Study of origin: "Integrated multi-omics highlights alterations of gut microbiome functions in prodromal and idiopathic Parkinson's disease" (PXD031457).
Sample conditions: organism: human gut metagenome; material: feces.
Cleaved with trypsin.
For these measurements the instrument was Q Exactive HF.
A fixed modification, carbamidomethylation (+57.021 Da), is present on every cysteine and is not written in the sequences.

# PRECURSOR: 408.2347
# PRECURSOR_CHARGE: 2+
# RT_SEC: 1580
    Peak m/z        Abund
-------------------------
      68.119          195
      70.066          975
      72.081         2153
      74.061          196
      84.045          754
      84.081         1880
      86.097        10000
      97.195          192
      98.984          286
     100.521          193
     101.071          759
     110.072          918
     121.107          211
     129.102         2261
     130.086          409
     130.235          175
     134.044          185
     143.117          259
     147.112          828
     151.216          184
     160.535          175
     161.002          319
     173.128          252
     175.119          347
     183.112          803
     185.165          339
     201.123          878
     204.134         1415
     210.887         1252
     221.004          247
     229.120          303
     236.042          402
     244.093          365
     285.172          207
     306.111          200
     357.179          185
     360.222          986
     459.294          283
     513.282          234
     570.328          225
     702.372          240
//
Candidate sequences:
  LDQVGVGK [confident, 98%]
Modified residues: none; Chemical formula: C35H62N10O12; Monoisotopic mass: 814.4549 Da; Share of listed intensity explained: 73%; Cleavages seen: 6 of 7
Fragment ions: y1 (147.112), y2 (204.134), y4 (360.222), y5 (459.294), y7 (702.372), b2 (229.120), b3 (357.179), y1-H2O (129.102), y1-NH3 (130.086), y6-NH3 (570.328), a2 (201.123), internal DQ (244.093), imm(V) (72.081), imm(Q-NH3) (84.045), imm(K-NH3) (84.081), imm(L/I) (86.097), imm(Q) (101.071)